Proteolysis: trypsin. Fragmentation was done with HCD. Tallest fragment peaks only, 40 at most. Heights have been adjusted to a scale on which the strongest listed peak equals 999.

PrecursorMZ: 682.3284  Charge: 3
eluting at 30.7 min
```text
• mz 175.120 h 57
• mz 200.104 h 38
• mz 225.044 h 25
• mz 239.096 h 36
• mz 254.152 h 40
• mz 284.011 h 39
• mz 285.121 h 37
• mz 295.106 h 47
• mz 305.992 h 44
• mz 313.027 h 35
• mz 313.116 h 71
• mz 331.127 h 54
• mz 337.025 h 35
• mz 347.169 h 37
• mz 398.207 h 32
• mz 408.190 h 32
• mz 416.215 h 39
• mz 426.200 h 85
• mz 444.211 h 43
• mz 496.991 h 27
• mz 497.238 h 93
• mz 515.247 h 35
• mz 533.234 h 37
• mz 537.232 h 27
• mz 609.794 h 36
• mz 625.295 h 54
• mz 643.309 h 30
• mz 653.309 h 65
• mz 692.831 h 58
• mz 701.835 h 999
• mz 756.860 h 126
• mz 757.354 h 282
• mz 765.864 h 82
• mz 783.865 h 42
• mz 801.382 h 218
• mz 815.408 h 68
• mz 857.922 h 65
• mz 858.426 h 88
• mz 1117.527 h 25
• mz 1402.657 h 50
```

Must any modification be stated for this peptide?
None.

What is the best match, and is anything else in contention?
1) GDGTLAQPSTSSQGPKGEGDR - 99%

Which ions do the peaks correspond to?
y(1) at 175.120, y(3) at 347.169, y(5) at 533.234, y(8) at 815.408, y(11) at 1117.527, y(12)++ at 609.794, y(13)++ at 653.309, y(14) at 1402.657, y(14)++ at 701.835, y(15)++ at 765.864, y(16)++ at 801.382, y(17)++ at 857.922, b(4) at 331.127, b(5) at 444.211, b(6) at 515.247, b(7) at 643.309, y(14)-H2O++ at 692.831, y(15)-NH3++ at 757.354, b(4)-H2O at 313.116, b(5)-H2O at 426.200, b(6)-H2O at 497.238, b(7)-H2O at 625.295, a(5) at 416.215, AQ internal at 200.104, y(17)++ isotope at 858.426

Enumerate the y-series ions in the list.
y1, y3, y5, y8, y11, y12, y13, y14, y15, y16 and y17.